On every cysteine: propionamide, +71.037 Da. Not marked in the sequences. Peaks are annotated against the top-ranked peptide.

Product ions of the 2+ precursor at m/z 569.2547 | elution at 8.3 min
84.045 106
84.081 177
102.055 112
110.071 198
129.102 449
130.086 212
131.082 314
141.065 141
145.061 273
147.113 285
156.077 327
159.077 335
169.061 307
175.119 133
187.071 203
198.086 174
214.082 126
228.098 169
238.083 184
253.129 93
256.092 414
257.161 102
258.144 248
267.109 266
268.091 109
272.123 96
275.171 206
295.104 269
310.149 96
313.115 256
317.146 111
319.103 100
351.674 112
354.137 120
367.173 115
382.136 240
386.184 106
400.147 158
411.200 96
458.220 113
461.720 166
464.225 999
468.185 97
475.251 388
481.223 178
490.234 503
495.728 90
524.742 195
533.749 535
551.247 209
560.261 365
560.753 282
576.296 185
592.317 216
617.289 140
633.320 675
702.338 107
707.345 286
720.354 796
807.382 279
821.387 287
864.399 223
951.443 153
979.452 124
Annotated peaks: 84.045: imm. E-H2O, 84.081: imm. K-NH3, 102.055: a1, 129.102: y1-H2O, 130.086: y1-NH3, 147.113: y1, 159.077: a2, 169.061: b2-H2O, 187.071: b2, 256.092: b3-H2O, 257.161: y2-H2O, 258.144: y2-NH3, 275.171: y2, 313.115: b4-H2O, 351.674: y7-H2O 2+, 400.147: b5-H2O, 458.220: y4-NH3, 475.251: y4, 495.728: y11-H2O 2+, 576.296: y5, 633.320: y6, 702.338: y7-H2O, 720.354: y7, 807.382: y8, 864.399: y9, 951.443: y10
Likeliest peptide: EGSGSSGTGE[+14.0157]QK, probable, 90%
Elemental formula: C43H72N14O22 | Theoretical neutral mass: 1136.4946 Da | Precursor mass error: +0.3 ppm | Matched intensity: 44% | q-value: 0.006 | From protein: Stress-70 protein, mitochondrial (HSPA9, Q3ZCH0) | Residues: 660-671 | Species: Bos taurus | Observed mass: 1136.495 Da | Residues whose order the peaks leave open: E1-G2, G9-E10

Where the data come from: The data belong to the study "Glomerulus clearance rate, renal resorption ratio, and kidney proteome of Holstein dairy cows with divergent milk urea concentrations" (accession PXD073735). The analysed material came from Bos taurus. Recorded for this sample: strain: German Holstein; material: kidney cortex and medulla; medium: total mixed ration, 15% crude protein. The proteins were cleaved with trypsin. The measurements were made on Q Exactive HF.